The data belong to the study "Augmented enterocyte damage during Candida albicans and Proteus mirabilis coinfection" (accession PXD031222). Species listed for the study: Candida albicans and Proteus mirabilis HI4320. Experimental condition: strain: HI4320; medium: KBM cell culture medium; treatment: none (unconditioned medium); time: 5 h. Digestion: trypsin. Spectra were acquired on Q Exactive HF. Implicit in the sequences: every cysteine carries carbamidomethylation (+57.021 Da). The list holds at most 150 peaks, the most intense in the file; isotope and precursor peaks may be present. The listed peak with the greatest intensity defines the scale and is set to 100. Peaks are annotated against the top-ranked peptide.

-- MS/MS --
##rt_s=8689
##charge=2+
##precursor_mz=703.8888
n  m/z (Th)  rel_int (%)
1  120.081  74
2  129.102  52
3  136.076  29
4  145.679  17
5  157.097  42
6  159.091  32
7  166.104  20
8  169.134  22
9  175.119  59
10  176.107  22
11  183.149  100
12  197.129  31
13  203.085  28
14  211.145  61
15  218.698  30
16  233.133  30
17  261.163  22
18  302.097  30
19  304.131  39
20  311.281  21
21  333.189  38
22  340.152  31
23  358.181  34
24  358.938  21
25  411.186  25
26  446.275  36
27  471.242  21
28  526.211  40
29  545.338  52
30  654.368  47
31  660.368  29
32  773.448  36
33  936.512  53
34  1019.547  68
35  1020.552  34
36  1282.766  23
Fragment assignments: y1 +R = 175.119; y3 +AS = 333.189; y4 +L = 446.275; y5 +V = 545.338; y6 +D = 660.368; y7 +L = 773.448; y8 +Y = 936.512; b2 +IP = 211.145; y9-64 = 1019.547; a2 = 183.149; int. PIM[Oxidation] = 358.181; immonium Y = 136.076; y9-64+i = 1020.552
Sequence: IPIM[Oxidation]YLDVLASR (99%)
Modifications: oxidation on M4
Theoretical neutral mass: 1405.7639 Da
Protein: Esterase (yafA, B4EUU8)
Measured neutral mass: 1405.763 Da
Order taken from the database: I1-P2, I3-M4, A10-S11